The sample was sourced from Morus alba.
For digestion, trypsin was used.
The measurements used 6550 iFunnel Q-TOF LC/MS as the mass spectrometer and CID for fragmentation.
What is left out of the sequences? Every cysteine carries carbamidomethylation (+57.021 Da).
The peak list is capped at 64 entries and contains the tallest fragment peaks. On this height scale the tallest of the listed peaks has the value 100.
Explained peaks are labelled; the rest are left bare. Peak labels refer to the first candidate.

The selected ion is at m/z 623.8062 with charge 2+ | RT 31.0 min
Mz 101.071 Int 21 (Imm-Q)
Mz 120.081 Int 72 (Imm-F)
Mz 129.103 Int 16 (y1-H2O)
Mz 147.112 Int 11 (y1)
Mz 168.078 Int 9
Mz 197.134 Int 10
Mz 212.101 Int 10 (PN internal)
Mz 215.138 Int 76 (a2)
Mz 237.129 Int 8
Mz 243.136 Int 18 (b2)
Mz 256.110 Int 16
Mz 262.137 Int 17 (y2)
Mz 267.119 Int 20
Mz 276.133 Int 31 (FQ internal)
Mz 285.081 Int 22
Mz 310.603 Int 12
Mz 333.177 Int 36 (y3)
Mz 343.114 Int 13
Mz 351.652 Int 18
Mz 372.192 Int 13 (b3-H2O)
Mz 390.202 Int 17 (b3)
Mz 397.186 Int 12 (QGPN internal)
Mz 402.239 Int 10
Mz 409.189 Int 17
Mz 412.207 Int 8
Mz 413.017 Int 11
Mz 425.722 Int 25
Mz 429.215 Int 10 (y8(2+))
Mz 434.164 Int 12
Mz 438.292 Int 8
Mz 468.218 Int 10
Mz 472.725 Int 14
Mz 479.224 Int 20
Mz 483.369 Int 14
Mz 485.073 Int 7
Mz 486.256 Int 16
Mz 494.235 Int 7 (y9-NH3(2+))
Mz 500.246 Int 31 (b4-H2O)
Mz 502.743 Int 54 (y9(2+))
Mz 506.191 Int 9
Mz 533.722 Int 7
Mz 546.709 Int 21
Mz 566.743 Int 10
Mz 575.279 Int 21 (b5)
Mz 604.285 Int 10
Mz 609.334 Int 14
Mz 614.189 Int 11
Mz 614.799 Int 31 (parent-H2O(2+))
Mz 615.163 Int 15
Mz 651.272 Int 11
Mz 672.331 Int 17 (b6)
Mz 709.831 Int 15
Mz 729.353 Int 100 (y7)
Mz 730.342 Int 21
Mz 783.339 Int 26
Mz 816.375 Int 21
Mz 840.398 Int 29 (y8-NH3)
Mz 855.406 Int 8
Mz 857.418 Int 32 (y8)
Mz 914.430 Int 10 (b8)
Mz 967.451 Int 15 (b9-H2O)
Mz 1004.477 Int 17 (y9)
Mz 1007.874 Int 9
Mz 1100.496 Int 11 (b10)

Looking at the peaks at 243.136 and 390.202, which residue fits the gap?
A difference of 147.066 is observed; it matches phenylalanine (F), residue mass 147.068.

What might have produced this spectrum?
ELFQGPNQADK (99%)